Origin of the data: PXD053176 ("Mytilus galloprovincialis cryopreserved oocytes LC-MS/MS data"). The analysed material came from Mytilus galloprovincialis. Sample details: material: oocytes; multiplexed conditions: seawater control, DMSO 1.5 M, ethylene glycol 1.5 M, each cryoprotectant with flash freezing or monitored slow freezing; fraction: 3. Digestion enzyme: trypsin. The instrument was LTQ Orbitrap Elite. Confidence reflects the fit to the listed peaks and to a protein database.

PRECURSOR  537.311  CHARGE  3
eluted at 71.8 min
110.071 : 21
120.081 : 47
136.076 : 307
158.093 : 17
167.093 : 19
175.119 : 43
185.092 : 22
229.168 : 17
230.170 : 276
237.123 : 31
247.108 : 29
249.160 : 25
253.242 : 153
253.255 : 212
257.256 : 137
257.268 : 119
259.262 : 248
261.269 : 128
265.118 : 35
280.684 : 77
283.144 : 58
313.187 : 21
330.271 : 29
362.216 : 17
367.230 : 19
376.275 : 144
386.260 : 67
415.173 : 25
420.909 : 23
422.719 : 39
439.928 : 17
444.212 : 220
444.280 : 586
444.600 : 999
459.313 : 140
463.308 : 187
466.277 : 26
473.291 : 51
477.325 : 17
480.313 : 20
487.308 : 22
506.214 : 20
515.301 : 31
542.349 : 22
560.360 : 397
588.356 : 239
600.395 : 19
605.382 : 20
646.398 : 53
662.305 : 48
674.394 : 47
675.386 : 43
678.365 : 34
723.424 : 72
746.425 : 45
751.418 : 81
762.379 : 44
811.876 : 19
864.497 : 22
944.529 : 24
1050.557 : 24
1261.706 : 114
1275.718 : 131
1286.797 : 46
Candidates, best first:
1. TK[TMT6plex]EYLADPSK[TMT6plex], 0.99
Theoretical neutral mass: 1608.9129 Da
Share of listed intensity explained: 33%
Bonds covered: 8 of 9
Order not fixed by the main ion series: T1-K2
Fragment annotation: 560.360 is y3 | 136.076 is immonium Y | 230.170 is intact tag | 588.356 is b3 | 463.308 is y2 | 376.275 is y1 | 459.313 is b2 | 751.418 is b4 | 280.684 is y3++ | 723.424 is a4 | 746.425 is y5 | 675.386 is y4 | 1050.557 is b7 | 542.349 is y3-H2O | 864.497 is b5